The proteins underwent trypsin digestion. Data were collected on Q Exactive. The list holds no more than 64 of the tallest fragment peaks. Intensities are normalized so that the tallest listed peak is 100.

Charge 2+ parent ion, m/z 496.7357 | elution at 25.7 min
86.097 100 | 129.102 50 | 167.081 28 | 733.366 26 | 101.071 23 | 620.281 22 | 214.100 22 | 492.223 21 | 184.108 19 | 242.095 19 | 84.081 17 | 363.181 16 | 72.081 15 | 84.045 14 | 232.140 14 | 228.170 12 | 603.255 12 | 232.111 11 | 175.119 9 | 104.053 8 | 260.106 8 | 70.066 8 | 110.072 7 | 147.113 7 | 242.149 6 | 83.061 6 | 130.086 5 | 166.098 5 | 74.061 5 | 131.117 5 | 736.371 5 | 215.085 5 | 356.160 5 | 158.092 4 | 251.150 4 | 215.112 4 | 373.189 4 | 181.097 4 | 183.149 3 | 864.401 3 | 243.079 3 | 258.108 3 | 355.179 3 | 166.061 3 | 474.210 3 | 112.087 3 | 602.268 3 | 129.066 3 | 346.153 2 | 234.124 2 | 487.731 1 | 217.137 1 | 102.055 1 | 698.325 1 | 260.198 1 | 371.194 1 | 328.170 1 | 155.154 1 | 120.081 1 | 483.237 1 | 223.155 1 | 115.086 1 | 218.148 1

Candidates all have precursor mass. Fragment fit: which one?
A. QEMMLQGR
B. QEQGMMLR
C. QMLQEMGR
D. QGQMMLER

Option C. Matched ions (b and y): 4 for A, 3 for B, 9 for C and 2 for D.

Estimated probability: 0.99
Peak labels: {"84.045": "E-H2O immonium", "86.097": "L/I immonium", "101.071": "a1", "102.055": "E immonium", "104.053": "M immonium", "112.087": "R-NH3 immonium", "158.092": "y1-NH3", "175.119": "y1", "215.112": "y2-NH3", "232.111": "a2", "232.140": "y2", "242.095": "b2-H2O", "242.149": "int. LQ", "243.079": "b2-NH3", "258.108": "int. QE", "260.106": "b2", "346.153": "y3-NH3", "355.179": "b3-H2O", "356.160": "b3-NH3", "363.181": "y3", "371.194": "int. LQE", "373.189": "b3", "474.210": "y4-H2O", "483.237": "b4-H2O", "487.731": "precursor-H2O 2+", "492.223": "y4", "602.268": "y5-H2O", "603.255": "y5-NH3", "620.281": "y5", "733.366": "y6", "864.401": "y7"}